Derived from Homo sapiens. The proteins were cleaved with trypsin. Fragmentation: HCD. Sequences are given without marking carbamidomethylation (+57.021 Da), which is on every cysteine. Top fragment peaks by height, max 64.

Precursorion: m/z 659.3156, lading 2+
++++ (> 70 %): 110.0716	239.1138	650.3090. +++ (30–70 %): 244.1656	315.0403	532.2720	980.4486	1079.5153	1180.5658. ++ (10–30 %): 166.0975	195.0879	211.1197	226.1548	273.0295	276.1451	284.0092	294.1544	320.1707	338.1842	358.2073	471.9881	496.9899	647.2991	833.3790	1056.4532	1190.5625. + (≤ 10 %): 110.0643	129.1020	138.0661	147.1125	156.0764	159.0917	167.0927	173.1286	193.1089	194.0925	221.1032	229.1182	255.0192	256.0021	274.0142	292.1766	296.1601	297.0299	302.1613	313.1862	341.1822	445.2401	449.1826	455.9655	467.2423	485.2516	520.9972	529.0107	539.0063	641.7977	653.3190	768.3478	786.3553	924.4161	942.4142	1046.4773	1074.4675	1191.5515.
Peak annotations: 650.31 parent-H2O(2+), 110.07 imm. H, 239.11 b2, 1079.52 y9, 244.17 y2, 980.45 y8, 1180.57 y10, 532.27 y5, 833.38 y7, 647.30 y6, 1056.45 b9-H2O, 226.15 y2-H2O, 320.17 b3-H2O, 358.21 y3, 338.18 b3, 211.12 a2, 768.35 b6-H2O, 485.25 b4, 147.11 y1, 221.10 b2-H2O, 129.10 y1-H2O, 341.18 y3-NH3, 786.36 b6, 159.09 imm. W, 1074.47 b9, 445.24 y4, 467.24 b4-H2O, 449.18 int(FWN[+0.9840]), 942.41 b8-H2O, 653.32 b5-H2O
Candidates, best first:
* HTVFWN[+0.9840]SSNPK (secure, 99%)
Mass error: +1.3 ppm
Matched intensity: 72%
Protein match: Ephrin-A1 (EFNA1, P20827)
Protein positions: 21-31
Protein's organism: Homo sapiens